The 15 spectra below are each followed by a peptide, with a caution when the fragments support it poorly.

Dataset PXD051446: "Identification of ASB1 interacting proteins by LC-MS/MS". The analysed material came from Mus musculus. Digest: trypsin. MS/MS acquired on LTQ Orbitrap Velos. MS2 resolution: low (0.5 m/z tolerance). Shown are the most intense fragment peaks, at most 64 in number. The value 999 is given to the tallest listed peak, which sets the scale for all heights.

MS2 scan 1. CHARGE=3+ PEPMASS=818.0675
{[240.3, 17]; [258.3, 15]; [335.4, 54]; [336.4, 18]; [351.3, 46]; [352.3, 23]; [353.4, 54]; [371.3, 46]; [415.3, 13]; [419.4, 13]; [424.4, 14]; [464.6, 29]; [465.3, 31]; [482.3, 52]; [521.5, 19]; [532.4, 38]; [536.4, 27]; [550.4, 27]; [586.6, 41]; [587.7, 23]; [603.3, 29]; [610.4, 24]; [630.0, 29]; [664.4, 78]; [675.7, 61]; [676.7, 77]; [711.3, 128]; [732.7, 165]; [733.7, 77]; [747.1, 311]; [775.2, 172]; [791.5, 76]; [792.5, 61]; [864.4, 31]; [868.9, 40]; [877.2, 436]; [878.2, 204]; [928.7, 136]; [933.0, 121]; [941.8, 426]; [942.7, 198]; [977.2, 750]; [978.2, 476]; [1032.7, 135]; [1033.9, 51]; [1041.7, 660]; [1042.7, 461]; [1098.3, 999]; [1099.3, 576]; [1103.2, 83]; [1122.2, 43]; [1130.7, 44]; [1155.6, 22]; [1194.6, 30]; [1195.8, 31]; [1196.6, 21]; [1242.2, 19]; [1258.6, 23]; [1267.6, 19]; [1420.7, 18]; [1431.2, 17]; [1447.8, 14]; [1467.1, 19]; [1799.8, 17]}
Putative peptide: EKLEAEMEAARHEHQLMLMR (0.99)
Theoretical neutral mass: 2451.1821 Da
Matched intensity: 59%
Stretches of unproven order: M7-E8, H12-E13, Q15-L16, M17-R20
Labelled peaks: 371.3: b3; 482.3: b4-H2O; 532.4: y4-H2O; 550.4: y4; 630.0: b11 2+; 675.7: y10 2+; 711.3: y11 2+; 732.7: y18 3+; 747.1: y12 2+; 775.2: y19 3+; 791.5: y6; 877.2: y14 2+; 928.7: y7; 941.8: y15 2+; 977.2: y16 2+; 1032.7: y17-H2O 2+; 1041.7: y17 2+; 1098.3: y18 2+; 1130.7: b19-H2O 2+; 1194.6: y9; 1258.6: b11

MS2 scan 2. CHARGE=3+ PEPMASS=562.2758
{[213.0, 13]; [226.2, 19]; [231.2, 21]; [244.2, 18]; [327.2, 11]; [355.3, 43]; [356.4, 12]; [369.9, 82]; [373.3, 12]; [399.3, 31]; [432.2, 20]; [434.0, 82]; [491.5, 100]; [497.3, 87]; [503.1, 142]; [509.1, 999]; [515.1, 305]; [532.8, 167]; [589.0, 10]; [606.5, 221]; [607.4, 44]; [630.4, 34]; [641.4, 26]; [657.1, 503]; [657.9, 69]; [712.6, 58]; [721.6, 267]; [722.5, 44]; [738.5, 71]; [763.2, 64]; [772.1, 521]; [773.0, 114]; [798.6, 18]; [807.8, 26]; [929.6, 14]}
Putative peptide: AATETTEDKPLESHR (0.99)
Theoretical neutral mass: 1683.8064 Da
Matched intensity: 83%
Stretches of unproven order: T6-E7, L11-E12, S13-R15
Labelled peaks: 244.2: b3; 355.3: b4-H2O; 356.4: b4-H2O 13C; 369.9: y6 2+; 373.3: b4; 399.3: y3; 434.0: y7 2+; 491.5: y8 2+; 509.1: y13-H2O 3+; 515.1: y13 3+; 532.8: y14-H2O 3+; 606.5: y10 2+; 641.4: y5; 657.1: y11 2+; 712.6: y12-H2O 2+; 721.6: y12 2+; 738.5: y6; 772.1: y13 2+; 807.8: y14 2+

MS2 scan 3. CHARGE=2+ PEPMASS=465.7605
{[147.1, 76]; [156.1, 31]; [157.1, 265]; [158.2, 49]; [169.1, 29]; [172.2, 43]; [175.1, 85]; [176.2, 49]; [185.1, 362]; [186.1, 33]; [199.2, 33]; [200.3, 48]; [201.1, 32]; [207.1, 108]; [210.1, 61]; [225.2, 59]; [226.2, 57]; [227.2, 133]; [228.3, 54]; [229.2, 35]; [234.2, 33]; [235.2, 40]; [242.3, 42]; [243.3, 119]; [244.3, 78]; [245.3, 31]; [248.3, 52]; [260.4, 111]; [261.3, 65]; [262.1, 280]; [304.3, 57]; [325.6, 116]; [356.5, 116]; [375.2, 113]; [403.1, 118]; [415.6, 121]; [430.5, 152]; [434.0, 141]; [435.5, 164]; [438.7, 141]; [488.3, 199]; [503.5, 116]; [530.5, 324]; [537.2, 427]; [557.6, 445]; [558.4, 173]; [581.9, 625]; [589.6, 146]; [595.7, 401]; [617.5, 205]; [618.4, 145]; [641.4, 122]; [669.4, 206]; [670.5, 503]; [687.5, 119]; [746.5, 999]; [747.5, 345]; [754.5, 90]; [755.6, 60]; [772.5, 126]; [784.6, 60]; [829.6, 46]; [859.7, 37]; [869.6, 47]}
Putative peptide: ALEEVEIK (0.98)
Theoretical neutral mass: 929.5070 Da
Matched intensity: 31%
Stretches of unproven order: V5-E6
Labelled peaks: 147.1: y1; 157.1: a2; 185.1: b2; 242.3: y2-H2O; 243.3: y2-NH3; 260.4: y2; 430.5: y7 2+; 488.3: y4; 617.5: y5; 746.5: y6; 747.5: y6 13C; 784.6: b7; 859.7: y7

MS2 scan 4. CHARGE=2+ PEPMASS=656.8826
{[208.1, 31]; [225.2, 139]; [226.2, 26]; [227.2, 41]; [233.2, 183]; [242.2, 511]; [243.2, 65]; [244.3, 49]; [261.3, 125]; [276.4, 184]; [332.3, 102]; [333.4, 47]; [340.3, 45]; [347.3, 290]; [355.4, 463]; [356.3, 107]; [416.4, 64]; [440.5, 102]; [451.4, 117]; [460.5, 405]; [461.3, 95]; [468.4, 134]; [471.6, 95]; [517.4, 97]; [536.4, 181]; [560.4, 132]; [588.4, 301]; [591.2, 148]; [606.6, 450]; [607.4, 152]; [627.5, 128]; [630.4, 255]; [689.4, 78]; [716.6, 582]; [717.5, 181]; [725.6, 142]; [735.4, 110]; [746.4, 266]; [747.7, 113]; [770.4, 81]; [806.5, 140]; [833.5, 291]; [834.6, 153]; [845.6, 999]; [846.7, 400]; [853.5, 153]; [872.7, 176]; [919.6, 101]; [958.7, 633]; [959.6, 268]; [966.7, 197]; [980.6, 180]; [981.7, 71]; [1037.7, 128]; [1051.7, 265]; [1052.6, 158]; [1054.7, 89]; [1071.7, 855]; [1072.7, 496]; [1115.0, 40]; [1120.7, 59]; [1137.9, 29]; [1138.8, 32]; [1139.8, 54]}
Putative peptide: IQLLEQQLATR (0.99)
Theoretical neutral mass: 1311.7510 Da
Matched intensity: 64%
Stretches of unproven order: I1-Q2
Labelled peaks: 225.2: b2-NH3; 242.2: b2; 276.4: y2; 347.3: y3; 355.4: b3; 356.3: b3 13C; 440.5: a4; 451.4: b4-NH3; 460.5: y4; 461.3: y4 13C; 468.4: b4; 536.4: y9 2+; 588.4: y5; 716.6: y6; 717.5: y6 13C; 725.6: b6; 845.6: y7; 846.7: y7 13C; 853.5: b7; 958.7: y8; 959.6: y8 13C; 966.7: b8; 1037.7: b9; 1054.7: y9-NH3; 1071.7: y9; 1072.7: y9 13C; 1120.7: b10-H2O; 1138.8: b10

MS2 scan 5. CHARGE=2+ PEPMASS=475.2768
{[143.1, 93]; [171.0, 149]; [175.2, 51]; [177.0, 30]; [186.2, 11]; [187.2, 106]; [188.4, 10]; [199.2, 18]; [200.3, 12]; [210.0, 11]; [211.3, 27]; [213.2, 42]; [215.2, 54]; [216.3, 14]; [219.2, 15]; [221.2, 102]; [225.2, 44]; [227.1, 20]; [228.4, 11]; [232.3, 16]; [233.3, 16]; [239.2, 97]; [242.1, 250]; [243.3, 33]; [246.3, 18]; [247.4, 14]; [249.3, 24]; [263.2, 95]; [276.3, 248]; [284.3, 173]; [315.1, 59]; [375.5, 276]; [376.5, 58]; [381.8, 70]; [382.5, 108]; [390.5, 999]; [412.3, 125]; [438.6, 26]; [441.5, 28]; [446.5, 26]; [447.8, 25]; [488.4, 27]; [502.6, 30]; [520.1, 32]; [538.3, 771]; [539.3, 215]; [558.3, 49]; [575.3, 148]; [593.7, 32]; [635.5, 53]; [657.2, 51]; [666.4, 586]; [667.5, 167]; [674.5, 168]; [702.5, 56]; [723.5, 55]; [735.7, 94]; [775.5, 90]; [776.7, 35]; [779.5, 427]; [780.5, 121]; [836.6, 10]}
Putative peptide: GILQYVTR (0.99)
Theoretical neutral mass: 948.5393 Da
Matched intensity: 70%
Stretches of unproven order: G1-I2
Labelled peaks: 143.1: a2; 175.2: y1; 276.3: y2; 284.3: b3; 375.5: y3; 376.5: y3 13C; 390.5: y6 2+; 412.3: b4; 538.3: y4; 539.3: y4 13C; 558.3: b5-NH3; 575.3: b5; 666.4: y5; 667.5: y5 13C; 674.5: b6; 775.5: b7; 776.7: b7 13C; 779.5: y6; 780.5: y6 13C

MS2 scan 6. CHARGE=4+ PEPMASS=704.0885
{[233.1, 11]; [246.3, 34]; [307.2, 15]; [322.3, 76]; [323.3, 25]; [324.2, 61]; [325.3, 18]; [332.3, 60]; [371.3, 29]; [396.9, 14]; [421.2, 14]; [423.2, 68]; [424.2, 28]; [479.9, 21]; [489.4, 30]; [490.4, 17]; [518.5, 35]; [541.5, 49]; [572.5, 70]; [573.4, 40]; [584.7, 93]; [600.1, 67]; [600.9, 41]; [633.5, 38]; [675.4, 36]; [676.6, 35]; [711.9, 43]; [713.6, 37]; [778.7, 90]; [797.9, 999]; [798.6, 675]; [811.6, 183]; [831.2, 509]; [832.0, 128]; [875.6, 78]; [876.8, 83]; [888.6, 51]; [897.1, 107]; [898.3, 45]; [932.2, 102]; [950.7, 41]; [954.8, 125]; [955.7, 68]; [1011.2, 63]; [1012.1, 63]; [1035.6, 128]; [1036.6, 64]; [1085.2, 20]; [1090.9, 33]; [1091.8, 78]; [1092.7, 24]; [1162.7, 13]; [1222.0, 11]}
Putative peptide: YC(+57.02)VPLC(+57.02)IDGNPVLLSHHNVMGDFR (0.90)
Theoretical neutral mass: 2812.3247 Da
Matched intensity: 47%
Stretches of unproven order: Y1-C2, P4-L5, G9-N10, P11-V12, L13-D22, F23-R24
Labelled peaks: 322.3: y2; 324.2: b2; 423.2: b3; 541.5: y14 3+; 633.5: b5; 713.6: y12 2+; 797.9: y21 3+; 811.6: y14 2+; 831.2: y22 3+; 897.1: y16 2+; 954.8: y17 2+; 1011.2: y18 2+

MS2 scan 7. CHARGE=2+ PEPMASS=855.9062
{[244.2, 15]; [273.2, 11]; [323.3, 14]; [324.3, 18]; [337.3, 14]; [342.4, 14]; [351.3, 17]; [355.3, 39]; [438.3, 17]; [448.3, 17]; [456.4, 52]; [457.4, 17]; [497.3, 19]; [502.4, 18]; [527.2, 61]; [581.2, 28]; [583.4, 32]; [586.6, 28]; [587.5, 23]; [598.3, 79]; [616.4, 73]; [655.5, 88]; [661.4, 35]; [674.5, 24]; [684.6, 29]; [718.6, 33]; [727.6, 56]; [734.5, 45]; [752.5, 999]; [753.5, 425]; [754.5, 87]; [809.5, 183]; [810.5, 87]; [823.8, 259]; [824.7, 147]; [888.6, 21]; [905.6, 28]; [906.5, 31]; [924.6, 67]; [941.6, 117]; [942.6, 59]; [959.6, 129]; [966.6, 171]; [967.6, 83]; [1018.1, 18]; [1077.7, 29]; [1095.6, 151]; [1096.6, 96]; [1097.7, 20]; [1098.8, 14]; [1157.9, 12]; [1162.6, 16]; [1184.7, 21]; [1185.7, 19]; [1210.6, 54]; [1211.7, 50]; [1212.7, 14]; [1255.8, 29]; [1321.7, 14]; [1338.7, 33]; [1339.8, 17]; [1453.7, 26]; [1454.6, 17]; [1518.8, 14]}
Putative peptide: EKDQDELTPGAAGHSR (0.99)
Theoretical neutral mass: 1709.7969 Da
Matched intensity: 63%
Stretches of unproven order: E1-K2, L7-T8, G10-A11, G13-R16
Labelled peaks: 355.3: b3-H2O; 456.4: y4; 457.4: y4 13C; 527.2: y5; 581.2: y6-NH3; 616.4: b5; 655.5: y7; 718.6: y14-H2O 2+; 734.5: y8-H2O; 752.5: y8; 753.5: y8 13C; 941.6: b8-H2O; 959.6: b8; 966.6: y10; 967.6: y10 13C; 1077.7: y11-H2O; 1095.6: y11; 1184.7: b11; 1185.7: b11 13C; 1210.6: y12; 1211.7: y12 13C; 1255.8: b12; 1338.7: y13; 1339.8: y13 13C; 1453.7: y14; 1454.6: y14 13C

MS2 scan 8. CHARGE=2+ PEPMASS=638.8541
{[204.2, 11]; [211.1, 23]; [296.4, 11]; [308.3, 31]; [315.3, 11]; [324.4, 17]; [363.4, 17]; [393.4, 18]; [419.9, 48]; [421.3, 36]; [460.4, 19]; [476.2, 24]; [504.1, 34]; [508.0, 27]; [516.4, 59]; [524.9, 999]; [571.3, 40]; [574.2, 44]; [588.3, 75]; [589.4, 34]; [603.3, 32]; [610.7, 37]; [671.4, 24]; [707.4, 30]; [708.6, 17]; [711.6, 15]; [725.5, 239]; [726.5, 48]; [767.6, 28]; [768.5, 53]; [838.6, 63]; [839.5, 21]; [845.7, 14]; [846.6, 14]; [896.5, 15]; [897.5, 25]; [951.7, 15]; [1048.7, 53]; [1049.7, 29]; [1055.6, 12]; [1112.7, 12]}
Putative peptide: EVPLIHQQQGK (0.99)
Theoretical neutral mass: 1275.6935 Da
Matched intensity: 77%
Stretches of unproven order: E1-V2, P3-L4, Q8-K11
Labelled peaks: 211.1: b2-H2O; 308.3: b3-H2O; 419.9: y7 2+; 421.3: b4-H2O; 460.4: y4; 524.9: y9 2+; 571.3: y5-NH3; 588.3: y5; 589.4: y5 13C; 671.4: b6-H2O; 707.4: y6-H2O; 708.6: y6-H2O 13C; 725.5: y6; 726.5: y6 13C; 838.6: y7; 839.5: y7 13C; 1048.7: y9; 1049.7: y9 13C

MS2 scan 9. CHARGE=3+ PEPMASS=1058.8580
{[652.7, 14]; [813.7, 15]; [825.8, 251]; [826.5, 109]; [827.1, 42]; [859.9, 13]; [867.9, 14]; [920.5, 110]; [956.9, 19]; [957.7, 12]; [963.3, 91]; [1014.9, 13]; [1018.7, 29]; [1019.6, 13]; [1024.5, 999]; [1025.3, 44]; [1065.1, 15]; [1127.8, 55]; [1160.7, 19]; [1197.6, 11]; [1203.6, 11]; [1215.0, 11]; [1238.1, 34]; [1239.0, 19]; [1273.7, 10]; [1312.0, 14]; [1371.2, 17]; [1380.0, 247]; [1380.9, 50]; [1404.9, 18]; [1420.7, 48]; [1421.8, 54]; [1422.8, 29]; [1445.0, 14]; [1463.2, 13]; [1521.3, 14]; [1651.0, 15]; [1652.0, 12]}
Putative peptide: INHYQNQMEALEARINISEDRQTATTK (0.40); or another sequence or form (0.60)
Labelled peaks: 920.5: y8; 963.3: b16 2+

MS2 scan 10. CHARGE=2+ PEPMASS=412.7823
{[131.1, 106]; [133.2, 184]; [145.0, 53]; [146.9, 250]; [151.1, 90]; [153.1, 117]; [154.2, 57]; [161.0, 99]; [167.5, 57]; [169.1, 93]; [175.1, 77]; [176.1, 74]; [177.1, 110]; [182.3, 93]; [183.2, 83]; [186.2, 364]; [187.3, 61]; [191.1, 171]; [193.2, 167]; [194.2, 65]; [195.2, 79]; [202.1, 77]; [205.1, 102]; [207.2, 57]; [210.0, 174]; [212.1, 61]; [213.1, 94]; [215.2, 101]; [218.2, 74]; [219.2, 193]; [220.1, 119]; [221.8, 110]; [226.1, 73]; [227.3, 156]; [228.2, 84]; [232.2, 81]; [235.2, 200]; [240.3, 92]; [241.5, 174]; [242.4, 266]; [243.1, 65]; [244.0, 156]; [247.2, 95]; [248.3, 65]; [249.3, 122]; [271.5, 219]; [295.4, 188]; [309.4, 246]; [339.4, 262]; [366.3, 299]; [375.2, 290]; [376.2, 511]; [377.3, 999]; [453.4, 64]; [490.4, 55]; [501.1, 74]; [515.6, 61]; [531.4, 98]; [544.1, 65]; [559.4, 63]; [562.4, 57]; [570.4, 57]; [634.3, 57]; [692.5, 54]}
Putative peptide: none found

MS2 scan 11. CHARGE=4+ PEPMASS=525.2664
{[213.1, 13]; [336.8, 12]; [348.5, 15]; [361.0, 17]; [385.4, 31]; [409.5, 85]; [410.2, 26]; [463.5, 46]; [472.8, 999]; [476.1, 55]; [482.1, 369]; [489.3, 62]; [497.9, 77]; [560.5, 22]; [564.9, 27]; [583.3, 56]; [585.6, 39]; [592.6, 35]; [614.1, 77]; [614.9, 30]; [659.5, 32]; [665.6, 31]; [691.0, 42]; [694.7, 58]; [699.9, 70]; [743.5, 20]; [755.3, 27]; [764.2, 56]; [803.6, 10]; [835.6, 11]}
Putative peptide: no confident match

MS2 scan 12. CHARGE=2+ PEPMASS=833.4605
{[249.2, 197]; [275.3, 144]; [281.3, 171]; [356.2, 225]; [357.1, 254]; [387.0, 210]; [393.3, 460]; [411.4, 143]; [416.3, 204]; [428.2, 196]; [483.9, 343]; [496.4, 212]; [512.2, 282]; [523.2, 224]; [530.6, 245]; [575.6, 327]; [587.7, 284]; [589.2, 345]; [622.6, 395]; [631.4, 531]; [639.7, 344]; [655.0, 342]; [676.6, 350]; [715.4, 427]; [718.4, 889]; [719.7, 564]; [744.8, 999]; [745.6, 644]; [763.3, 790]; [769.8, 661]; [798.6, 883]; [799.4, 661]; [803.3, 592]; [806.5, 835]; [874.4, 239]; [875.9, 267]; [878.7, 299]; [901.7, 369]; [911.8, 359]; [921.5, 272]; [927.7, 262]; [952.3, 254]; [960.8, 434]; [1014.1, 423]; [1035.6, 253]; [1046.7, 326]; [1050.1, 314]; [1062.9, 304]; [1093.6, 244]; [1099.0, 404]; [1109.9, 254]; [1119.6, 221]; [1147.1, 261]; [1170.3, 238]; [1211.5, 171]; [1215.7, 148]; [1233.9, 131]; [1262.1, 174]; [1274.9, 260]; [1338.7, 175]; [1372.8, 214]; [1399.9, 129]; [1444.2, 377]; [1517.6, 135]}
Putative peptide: not identified

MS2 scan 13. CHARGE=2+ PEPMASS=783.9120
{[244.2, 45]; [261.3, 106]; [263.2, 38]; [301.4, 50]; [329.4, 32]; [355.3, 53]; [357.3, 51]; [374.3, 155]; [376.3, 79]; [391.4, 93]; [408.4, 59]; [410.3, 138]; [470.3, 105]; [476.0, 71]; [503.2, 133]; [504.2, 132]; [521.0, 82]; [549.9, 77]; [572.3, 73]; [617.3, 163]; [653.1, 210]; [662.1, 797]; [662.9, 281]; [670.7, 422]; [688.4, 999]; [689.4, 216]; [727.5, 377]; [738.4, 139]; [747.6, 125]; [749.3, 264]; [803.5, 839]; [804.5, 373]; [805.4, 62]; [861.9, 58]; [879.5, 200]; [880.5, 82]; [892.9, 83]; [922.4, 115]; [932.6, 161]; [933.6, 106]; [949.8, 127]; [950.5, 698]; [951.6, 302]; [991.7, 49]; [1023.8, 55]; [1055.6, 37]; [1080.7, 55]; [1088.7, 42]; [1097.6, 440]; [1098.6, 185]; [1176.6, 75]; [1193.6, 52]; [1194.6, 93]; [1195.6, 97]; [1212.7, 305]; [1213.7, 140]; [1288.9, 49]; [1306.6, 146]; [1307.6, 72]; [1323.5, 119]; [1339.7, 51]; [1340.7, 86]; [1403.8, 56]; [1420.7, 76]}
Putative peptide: unknown

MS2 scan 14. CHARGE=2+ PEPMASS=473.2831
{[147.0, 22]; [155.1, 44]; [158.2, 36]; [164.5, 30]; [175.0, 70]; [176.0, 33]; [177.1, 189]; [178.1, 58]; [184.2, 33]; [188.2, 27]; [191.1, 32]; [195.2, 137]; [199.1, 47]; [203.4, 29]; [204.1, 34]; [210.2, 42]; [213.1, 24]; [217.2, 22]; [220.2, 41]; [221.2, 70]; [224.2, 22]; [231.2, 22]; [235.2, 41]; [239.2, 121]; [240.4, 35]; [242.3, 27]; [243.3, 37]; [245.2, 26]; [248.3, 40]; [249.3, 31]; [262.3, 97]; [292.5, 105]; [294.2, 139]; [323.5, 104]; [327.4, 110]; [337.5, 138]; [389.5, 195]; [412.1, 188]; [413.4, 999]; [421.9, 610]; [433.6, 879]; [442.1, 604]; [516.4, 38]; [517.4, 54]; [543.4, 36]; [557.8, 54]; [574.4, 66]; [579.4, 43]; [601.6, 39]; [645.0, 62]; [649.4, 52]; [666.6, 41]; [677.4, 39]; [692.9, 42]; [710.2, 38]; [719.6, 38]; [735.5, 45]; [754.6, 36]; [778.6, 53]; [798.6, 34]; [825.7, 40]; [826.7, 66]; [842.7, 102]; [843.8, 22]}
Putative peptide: none found

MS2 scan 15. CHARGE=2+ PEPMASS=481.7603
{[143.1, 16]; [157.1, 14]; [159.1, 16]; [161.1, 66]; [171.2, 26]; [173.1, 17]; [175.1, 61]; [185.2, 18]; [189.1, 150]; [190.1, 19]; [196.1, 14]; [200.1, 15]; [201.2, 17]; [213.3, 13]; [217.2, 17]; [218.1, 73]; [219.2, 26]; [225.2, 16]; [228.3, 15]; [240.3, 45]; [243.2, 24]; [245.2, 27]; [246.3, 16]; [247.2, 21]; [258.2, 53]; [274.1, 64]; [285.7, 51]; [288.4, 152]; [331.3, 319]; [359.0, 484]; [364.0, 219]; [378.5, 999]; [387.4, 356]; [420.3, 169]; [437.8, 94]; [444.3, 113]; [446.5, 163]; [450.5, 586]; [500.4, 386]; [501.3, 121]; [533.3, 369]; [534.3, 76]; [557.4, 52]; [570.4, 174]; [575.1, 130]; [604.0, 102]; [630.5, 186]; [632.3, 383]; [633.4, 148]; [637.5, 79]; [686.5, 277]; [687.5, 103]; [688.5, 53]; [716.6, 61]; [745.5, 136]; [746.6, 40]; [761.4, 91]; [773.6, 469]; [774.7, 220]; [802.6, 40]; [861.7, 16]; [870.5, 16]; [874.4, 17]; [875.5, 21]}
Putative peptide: C(+57.02)GLVLSWK (0.85); or another sequence or form (0.15)
Theoretical neutral mass: 961.5055 Da
Matched intensity: 23%
Stretches of unproven order: W7-K8
Labelled peaks: 218.1: b2; 331.3: b3; 420.3: y3; 533.3: y4; 534.3: y4 13C; 630.5: b6; 632.3: y5; 633.4: y5 13C; 745.5: y6; 746.6: y6 13C; 802.6: y7